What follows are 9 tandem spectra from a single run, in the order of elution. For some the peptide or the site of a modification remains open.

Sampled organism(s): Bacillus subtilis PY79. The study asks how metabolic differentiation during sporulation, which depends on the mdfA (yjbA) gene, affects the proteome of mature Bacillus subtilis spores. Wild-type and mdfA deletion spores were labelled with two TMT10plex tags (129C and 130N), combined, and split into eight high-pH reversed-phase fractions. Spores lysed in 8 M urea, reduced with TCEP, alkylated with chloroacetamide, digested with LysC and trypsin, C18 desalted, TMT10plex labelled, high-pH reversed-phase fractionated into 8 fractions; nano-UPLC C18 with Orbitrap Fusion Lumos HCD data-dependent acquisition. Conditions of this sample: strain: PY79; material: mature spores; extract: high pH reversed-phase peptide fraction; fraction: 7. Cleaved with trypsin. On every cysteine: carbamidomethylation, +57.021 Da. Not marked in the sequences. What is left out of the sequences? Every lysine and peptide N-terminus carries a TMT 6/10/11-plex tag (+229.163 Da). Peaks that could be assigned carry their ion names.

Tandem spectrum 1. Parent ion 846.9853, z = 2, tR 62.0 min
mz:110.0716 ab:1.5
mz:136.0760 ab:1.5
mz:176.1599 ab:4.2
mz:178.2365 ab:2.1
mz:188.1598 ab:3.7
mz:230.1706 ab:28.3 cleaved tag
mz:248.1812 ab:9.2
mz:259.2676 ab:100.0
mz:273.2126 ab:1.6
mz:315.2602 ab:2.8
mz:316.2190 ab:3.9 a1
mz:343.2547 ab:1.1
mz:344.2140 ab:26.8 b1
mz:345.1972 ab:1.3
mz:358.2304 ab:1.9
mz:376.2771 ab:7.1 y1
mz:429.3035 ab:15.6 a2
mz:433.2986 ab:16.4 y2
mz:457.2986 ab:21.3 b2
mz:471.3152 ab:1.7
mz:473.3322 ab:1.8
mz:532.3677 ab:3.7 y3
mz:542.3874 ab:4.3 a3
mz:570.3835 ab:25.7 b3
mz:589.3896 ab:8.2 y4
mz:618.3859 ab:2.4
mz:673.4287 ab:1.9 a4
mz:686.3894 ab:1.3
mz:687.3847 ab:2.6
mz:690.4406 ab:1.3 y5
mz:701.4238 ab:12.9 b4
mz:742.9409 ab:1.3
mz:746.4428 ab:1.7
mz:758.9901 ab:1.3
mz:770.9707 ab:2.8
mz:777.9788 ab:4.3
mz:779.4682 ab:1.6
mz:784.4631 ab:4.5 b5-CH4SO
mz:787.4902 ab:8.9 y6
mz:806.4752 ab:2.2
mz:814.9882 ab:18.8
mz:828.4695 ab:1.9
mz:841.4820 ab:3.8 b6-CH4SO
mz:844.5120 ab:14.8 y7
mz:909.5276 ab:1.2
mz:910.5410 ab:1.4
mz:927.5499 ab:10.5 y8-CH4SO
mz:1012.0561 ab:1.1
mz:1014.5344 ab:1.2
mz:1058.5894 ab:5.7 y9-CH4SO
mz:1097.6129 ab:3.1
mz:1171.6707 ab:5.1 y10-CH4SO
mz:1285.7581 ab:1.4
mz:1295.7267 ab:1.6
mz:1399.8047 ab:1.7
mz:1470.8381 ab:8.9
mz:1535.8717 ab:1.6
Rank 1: NILMM(ox)GPTGVGK isolated at M+1 - 98%

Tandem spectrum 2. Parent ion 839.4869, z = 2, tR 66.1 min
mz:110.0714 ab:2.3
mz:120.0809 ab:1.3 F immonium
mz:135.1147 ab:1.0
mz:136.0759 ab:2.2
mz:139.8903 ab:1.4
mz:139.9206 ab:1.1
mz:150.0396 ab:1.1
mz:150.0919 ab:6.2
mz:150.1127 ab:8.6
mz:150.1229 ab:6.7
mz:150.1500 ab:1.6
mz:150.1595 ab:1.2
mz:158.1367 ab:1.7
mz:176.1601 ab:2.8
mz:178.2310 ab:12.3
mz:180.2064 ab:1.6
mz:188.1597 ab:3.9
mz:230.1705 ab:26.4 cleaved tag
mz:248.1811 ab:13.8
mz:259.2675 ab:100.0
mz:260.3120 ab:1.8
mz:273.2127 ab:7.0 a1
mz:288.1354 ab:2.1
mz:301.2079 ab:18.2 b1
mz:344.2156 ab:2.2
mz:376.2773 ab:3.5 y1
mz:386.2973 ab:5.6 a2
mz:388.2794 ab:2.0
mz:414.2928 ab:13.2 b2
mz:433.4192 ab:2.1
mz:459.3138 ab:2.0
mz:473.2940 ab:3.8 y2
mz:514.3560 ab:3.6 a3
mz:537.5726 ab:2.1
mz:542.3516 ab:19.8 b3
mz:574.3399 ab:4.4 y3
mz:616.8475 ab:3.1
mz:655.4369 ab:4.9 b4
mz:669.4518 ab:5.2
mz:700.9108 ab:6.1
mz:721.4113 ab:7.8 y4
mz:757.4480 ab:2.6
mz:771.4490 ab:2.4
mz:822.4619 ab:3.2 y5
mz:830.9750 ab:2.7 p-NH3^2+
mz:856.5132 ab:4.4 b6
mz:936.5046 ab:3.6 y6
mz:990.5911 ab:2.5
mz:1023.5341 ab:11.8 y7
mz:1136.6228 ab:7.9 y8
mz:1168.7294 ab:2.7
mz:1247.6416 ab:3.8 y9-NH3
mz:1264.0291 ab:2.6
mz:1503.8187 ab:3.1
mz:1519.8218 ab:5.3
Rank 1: AIQISNTFTN(-nh3)K - 75%; else something unlisted - 25%

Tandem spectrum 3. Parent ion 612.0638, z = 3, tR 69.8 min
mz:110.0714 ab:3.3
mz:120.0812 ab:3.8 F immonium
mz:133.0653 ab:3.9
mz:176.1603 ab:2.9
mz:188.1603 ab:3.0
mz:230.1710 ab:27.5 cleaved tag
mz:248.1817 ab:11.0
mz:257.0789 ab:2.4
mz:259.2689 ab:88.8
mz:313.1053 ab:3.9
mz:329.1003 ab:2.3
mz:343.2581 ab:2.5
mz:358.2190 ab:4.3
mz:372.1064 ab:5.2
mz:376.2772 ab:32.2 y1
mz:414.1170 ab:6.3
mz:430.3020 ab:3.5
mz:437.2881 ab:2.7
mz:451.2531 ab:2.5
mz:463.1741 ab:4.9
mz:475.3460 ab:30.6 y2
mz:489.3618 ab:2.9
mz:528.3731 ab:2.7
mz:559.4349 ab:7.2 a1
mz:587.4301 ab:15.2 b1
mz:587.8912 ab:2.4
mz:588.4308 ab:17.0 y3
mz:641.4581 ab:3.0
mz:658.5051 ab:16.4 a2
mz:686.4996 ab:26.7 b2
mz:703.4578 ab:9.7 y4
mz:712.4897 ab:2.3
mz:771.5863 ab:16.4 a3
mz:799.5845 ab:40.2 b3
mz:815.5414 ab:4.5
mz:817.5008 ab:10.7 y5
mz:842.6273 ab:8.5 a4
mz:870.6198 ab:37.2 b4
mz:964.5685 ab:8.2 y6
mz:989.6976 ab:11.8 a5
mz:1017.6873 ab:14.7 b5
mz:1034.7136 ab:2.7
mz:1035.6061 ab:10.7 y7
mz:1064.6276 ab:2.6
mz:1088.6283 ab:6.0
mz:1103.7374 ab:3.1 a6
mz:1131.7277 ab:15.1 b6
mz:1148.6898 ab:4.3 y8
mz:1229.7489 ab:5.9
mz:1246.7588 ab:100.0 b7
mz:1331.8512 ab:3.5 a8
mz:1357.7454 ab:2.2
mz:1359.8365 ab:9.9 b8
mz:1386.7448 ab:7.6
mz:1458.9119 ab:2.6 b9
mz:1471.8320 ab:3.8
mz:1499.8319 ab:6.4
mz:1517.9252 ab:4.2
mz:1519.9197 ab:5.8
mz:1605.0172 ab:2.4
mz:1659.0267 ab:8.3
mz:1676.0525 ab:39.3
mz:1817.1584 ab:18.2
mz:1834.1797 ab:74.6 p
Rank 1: KVIAFNDIVK - 99%

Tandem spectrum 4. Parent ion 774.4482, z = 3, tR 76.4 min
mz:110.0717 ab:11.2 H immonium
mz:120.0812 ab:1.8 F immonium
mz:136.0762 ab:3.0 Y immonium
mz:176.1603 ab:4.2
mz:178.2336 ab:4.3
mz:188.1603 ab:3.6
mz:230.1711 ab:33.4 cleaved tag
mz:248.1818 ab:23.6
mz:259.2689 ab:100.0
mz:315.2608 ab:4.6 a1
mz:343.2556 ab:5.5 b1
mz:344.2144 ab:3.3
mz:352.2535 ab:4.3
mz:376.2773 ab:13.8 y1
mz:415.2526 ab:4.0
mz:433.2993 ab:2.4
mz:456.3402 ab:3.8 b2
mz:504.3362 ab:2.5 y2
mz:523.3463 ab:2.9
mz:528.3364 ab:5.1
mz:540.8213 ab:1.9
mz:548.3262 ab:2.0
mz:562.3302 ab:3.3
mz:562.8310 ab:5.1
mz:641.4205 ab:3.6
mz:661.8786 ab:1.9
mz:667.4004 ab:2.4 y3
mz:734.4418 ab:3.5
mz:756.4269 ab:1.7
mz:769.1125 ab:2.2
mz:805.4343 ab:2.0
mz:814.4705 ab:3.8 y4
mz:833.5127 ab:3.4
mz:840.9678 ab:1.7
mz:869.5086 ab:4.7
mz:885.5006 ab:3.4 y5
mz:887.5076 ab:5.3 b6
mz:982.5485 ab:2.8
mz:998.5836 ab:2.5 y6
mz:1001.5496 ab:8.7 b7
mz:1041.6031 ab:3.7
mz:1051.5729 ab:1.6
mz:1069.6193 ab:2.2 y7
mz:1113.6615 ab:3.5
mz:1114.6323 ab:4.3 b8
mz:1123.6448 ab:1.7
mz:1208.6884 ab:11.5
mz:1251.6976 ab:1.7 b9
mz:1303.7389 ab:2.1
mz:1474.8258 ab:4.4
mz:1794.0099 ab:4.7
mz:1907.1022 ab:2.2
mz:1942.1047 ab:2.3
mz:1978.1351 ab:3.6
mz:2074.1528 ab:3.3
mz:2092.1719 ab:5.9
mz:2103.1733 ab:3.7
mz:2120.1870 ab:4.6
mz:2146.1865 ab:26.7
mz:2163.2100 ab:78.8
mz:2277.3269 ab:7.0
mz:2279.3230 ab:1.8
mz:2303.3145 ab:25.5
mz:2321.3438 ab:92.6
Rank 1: LITTNDNIHALAFYQK isolated at M+1 - 90%

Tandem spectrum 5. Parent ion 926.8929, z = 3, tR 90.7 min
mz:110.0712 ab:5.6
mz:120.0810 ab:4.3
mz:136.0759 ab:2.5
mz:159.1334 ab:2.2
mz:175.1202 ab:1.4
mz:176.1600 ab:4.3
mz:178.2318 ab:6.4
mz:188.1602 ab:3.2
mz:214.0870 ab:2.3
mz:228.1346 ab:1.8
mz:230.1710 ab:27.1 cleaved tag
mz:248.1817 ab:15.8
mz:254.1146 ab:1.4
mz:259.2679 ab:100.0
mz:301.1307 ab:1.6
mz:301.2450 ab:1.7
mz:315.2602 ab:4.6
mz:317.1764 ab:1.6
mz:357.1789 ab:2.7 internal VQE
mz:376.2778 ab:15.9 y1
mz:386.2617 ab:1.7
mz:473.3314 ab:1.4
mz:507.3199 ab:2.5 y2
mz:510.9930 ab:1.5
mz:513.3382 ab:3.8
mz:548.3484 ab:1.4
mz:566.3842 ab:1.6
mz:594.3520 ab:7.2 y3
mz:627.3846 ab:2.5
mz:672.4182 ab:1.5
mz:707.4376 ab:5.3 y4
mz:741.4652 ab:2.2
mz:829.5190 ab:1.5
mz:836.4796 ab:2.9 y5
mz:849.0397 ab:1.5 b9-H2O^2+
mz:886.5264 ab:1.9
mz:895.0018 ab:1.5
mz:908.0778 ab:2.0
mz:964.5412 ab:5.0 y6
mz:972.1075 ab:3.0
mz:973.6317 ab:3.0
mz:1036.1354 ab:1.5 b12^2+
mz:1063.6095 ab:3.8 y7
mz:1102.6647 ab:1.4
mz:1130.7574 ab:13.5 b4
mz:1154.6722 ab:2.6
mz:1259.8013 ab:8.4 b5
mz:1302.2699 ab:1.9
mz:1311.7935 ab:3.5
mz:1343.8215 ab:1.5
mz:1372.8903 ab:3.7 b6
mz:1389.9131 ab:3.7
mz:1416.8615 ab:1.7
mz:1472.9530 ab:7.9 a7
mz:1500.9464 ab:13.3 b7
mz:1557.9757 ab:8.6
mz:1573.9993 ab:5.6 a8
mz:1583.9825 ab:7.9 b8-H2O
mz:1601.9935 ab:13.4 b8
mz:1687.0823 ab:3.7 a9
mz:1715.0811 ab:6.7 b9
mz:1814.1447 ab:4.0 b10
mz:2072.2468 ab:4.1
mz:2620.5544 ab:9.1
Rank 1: AKKDELQTIVQELSMK isolated at M+1 - 99%

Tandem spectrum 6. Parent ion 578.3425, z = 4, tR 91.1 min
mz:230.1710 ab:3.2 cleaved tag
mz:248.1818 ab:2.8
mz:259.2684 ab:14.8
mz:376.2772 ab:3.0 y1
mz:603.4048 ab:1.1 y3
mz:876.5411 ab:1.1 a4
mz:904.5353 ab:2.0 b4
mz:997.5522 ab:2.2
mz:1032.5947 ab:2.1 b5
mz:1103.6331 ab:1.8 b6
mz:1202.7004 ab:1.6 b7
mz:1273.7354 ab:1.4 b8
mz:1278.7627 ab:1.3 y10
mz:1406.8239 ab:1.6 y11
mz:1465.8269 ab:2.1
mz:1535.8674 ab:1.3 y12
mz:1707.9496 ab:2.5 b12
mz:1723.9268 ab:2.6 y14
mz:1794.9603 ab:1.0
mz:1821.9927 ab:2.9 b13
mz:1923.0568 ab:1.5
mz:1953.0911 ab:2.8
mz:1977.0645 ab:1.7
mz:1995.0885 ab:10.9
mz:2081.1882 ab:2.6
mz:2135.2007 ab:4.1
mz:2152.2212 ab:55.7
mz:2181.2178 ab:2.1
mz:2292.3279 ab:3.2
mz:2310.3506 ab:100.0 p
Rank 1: KGMEQAVAVAIENLK plus a sodium ion in place of a proton (+21.982 Da), site not determined - 40%; else something unlisted - 60%

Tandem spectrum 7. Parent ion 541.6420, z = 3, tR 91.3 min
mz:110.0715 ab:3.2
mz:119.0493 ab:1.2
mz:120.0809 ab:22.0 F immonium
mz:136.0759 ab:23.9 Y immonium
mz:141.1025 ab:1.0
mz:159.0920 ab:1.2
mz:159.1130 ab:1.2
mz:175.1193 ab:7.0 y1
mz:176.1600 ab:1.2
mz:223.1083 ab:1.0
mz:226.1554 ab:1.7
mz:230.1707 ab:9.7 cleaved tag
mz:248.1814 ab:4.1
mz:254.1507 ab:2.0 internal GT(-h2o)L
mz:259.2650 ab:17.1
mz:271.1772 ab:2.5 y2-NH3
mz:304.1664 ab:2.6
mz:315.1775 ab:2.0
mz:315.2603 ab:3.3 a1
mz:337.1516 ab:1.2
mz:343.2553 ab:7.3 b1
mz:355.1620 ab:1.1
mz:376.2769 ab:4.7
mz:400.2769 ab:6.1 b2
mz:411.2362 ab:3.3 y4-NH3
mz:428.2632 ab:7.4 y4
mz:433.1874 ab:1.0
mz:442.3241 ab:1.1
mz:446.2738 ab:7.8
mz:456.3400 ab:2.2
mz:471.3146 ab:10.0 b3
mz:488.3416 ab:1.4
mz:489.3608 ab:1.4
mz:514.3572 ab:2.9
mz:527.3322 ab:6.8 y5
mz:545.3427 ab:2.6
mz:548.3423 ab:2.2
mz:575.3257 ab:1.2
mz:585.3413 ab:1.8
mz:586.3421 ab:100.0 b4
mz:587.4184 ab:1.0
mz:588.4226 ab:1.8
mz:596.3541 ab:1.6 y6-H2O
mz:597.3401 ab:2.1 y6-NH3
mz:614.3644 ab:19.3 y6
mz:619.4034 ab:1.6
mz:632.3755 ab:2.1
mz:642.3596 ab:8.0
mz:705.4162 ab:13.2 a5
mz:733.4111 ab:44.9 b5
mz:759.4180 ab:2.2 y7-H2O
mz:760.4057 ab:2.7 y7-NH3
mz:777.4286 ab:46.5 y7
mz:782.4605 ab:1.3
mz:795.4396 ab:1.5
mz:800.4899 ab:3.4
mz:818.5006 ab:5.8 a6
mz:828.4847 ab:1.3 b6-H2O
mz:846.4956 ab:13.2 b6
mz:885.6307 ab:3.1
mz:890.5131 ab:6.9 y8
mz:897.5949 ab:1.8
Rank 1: IGADFLYSVGT(-h2o)LR - 45%; else IGADFLYS(-h2o)VGTLR - 40%; else something unlisted - 15%
The fragments leave the site open.

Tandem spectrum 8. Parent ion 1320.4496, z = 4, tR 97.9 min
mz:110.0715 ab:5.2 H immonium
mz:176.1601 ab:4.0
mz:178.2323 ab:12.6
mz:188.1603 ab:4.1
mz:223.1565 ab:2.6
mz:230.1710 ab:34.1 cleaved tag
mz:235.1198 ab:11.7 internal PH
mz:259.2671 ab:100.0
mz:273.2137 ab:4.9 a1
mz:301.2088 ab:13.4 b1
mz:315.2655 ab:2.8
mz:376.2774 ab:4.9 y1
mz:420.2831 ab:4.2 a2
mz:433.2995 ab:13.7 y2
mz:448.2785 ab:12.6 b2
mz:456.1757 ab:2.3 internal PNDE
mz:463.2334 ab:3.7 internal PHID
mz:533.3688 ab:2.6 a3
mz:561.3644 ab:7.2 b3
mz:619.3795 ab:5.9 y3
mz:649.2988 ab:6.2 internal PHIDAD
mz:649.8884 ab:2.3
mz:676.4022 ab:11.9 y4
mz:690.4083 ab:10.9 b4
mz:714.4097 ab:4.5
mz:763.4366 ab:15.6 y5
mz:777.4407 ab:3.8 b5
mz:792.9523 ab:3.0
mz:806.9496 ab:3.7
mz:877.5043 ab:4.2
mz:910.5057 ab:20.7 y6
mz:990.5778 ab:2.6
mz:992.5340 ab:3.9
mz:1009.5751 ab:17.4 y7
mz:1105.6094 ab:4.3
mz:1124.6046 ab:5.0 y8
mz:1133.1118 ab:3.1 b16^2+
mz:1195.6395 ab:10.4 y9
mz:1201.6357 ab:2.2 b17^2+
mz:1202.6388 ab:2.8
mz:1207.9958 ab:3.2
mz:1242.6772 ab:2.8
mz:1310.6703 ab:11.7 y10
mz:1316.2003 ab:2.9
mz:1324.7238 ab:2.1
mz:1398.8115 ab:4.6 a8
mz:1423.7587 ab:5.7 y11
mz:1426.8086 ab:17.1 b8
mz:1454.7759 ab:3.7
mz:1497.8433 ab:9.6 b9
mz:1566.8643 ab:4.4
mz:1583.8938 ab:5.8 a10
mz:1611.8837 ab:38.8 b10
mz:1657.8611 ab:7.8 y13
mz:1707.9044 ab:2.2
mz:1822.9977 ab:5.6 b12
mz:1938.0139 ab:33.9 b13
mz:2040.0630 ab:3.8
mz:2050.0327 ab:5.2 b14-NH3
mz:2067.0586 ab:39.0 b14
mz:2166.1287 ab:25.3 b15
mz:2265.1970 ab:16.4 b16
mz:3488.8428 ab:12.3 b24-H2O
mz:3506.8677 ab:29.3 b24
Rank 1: AFIESYKEANPNDEVVHIDLYKENIPHIDADVFSGWGK isolated at M+2 - 80%; else AFIESYKEANPNDEVVHIDLYKEN(deam)IPHIDADVFSGWGK isolated at M+1 - 20%
The 1 Da shift has two readings: isotope or deamidation.

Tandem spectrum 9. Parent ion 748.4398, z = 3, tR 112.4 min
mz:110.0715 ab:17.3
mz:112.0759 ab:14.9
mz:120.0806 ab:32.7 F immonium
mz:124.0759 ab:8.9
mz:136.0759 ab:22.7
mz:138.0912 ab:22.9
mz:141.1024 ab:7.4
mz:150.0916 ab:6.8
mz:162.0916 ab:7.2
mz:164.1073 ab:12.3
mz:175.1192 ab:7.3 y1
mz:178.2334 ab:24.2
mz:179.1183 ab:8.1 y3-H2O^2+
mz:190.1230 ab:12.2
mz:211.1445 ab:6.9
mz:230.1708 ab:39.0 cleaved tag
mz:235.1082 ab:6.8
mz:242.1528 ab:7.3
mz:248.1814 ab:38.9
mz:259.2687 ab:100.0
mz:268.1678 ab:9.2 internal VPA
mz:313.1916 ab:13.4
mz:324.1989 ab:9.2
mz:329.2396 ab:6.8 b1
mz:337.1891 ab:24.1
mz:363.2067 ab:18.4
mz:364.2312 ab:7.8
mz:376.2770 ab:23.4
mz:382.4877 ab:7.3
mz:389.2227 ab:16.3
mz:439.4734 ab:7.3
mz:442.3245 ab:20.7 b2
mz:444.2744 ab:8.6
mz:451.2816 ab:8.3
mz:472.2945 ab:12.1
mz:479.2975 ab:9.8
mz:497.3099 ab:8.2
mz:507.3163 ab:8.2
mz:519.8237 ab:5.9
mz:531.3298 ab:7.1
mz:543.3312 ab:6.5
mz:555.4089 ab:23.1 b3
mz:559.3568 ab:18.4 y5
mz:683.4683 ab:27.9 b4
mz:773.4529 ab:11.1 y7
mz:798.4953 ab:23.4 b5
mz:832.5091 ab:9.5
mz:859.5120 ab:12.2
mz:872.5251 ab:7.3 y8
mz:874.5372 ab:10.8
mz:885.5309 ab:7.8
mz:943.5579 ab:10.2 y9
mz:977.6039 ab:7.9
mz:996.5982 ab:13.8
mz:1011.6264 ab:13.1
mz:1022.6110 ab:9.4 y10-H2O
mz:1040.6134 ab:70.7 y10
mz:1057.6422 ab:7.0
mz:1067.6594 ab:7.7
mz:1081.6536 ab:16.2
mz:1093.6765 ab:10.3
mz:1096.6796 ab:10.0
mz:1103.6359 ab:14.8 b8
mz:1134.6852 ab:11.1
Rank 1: VILQDFTGVPAVVDLASLR isolated at M+1 - 99%